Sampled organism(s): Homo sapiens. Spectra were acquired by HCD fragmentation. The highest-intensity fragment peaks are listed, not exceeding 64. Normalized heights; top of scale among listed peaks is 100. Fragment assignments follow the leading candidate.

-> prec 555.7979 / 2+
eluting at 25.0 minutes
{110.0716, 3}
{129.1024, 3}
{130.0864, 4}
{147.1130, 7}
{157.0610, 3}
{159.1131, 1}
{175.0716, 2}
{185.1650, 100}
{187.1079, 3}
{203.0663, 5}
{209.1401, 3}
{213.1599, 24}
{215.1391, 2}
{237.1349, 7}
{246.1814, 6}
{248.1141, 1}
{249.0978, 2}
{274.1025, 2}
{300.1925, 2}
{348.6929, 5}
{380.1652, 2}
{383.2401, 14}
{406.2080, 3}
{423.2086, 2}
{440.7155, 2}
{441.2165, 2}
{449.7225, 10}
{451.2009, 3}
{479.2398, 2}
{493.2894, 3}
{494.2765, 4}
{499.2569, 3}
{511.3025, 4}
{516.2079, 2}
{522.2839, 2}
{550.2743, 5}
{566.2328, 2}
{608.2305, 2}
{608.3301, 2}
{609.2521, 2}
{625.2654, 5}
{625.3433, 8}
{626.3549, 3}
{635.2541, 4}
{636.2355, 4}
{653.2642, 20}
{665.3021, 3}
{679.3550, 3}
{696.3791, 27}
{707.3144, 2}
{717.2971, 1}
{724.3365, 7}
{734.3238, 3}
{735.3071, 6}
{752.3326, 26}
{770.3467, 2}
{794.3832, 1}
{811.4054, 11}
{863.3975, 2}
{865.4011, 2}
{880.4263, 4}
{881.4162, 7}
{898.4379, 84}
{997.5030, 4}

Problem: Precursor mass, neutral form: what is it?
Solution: 1109.581 Da, the result of (m/z minus 1.00728) times 2.

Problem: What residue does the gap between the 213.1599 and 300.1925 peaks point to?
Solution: Peak-to-peak difference 87.0326; matches serine (S), residue mass 87.0320.

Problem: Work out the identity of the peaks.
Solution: {"147.1130": "y1", "246.1814": "y2", "383.2401": "y3", "511.3025": "y4", "625.3433": "y5", "696.3791": "y6", "348.6929": "y6 2+", "811.4054": "y7", "406.2080": "y7 2+", "898.4379": "y8", "449.7225": "y8 2+", "997.5030": "y9", "499.2569": "y9 2+", "213.1599": "b2", "300.1925": "b3", "129.1024": "y1-H2O", "130.0864": "y1-NH3", "493.2894": "y4-H2O", "494.2765": "y4-NH3", "679.3550": "y6-NH3", "794.3832": "y7-NH3", "880.4263": "y8-H2O", "881.4162": "y8-NH3", "440.7155": "y8-H2O 2+", "185.1650": "a2", "159.1131": "internal-VS-CO", "175.0716": "internal-SD-CO", "187.1079": "internal-VS", "203.0663": "internal-SD", "209.1401": "internal-HV-CO", "237.1349": "internal-HV", "274.1025": "internal-SDA", "380.1652": "internal-NQH", "479.2398": "internal-NQHV", "110.0716": "imm(H)"}

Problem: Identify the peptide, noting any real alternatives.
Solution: LVSDANQHVK (99%)